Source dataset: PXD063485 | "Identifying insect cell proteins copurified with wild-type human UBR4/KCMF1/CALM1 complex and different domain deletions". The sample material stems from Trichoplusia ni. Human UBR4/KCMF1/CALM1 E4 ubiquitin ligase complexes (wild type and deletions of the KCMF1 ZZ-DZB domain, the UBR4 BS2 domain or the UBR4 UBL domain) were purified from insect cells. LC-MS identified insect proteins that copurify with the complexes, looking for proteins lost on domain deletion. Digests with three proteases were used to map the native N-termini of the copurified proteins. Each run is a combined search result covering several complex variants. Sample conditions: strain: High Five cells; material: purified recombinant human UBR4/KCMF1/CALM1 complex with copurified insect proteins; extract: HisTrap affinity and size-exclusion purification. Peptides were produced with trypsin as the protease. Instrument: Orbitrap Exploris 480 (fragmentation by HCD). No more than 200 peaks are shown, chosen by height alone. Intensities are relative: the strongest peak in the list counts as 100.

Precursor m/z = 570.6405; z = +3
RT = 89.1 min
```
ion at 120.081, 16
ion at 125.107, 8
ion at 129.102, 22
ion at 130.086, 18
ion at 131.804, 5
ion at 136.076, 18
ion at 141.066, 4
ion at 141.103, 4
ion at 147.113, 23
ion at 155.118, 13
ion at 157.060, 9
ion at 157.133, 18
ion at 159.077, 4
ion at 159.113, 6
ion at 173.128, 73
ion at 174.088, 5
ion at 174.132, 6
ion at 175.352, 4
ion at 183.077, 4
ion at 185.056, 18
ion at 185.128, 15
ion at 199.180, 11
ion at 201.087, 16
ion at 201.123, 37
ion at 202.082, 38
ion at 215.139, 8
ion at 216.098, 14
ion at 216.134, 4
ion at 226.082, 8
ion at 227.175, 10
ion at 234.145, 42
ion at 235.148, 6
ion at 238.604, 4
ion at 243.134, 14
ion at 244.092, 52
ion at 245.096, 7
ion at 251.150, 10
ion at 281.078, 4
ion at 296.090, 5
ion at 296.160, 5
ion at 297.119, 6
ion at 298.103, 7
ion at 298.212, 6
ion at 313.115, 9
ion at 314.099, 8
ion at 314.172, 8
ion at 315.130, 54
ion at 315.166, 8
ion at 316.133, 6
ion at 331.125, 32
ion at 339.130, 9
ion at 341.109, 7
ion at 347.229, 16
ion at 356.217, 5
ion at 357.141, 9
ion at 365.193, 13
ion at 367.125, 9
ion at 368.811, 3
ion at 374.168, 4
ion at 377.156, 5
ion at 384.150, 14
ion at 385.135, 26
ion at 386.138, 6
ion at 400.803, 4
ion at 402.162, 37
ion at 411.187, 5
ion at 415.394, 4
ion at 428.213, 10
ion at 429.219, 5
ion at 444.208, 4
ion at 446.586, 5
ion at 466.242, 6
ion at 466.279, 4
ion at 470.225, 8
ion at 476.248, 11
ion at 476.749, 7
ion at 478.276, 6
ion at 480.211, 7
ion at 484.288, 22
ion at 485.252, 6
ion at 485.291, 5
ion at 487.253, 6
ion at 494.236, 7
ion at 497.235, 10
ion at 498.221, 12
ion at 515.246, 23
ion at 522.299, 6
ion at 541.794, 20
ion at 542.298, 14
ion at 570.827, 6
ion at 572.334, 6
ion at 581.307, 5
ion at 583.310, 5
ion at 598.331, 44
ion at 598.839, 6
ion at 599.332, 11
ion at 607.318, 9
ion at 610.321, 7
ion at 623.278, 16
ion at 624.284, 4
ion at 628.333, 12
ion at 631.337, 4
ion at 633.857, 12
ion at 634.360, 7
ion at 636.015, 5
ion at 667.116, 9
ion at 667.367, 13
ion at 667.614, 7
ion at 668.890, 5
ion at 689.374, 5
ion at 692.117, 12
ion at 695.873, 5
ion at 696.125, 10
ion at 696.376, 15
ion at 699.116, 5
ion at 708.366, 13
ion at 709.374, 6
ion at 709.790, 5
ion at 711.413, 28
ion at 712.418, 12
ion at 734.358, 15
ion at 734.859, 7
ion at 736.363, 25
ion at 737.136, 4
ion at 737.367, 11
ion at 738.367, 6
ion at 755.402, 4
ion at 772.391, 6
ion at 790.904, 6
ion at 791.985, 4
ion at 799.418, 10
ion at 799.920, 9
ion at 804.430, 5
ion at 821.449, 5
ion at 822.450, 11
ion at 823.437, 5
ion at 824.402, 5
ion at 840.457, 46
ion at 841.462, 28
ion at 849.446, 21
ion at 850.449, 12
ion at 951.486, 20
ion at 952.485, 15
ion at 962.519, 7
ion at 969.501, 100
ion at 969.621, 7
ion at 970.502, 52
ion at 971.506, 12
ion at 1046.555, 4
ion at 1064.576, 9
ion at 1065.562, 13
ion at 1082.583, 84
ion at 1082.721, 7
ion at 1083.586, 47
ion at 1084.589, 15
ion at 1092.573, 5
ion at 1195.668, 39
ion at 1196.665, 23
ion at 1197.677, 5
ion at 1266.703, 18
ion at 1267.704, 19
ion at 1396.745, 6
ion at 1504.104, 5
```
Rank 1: LSNEALLEELNHISK
How sure: high
Mods: none; Formula: C74H124N20O26; Calculated mass: 1708.8996 Da; Precursor mass error: +0.1 ppm; Bonds covered: 13 of 14; Species: Trichoplusia ni; Neutral mass: 1708.900 Da; Residues whose order the peaks leave open: L1-S2
Peak identities:
147.113,y1
234.145,y2
347.229,y3
484.288,y4
598.331,y5
711.413,y6
840.457,y7
969.501,y8
485.252,y8^2
1082.583,y9
541.794,y9^2
1195.668,y10
1266.703,y11
633.857,y11^2
755.402,y13^2
201.123,b2
315.166,b3
444.208,b4
515.246,b5
628.333,b6
129.102,y1-H2O
130.086,y1-NH3
216.134,y2-H2O
466.279,y4-H2O
581.307,y5-NH3
822.450,y7-H2O
823.437,y7-NH3
951.486,y8-H2O
476.248,y8-H2O^2
1064.576,y9-H2O
1065.562,y9-NH3
689.374,y12-H2O^2
497.235,b5-H2O
498.221,b5-NH3
610.321,b6-H2O
173.128,a2
487.253,a5
157.133,internal AL-CO
174.088,internal SN-CO
183.077,internal EA-H2O
185.128,internal AL
199.180,internal LL-CO
201.087,internal EA
202.082,internal SN
215.139,internal LE-CO
216.098,internal NE-CO
226.082,internal NE-H2O
227.175,internal LL
243.134,internal LE
244.092,internal NE
251.150,internal HI
296.160,internal EAL-H2O
297.119,internal NEA-H2O
298.212,internal ALL
313.115,internal SNE-H2O
314.172,internal EAL
315.130,internal NEA
331.125,internal SNE
356.217,internal LLE
365.193,internal LNH
402.162,internal SNEA
428.213,internal NEAL
478.276,internal LNHI
494.236,internal ELNH
174.132,a2 13C
235.148,y2 13C
245.096,internal NE 13C
316.133,internal NEA 13C
429.219,internal NEAL 13C
476.749,y8-H2O^2 13C
485.291,y4 13C
542.298,y9^2 13C
599.332,y5 13C
634.360,y11^2 13C
712.418,y6 13C
841.462,y7 13C
952.485,y8-H2O 13C
970.502,y8 13C
971.506,y8 13C2
1083.586,y9 13C
1084.589,y9 13C2
1196.665,y10 13C
1197.677,y10 13C2
1267.704,y11 13C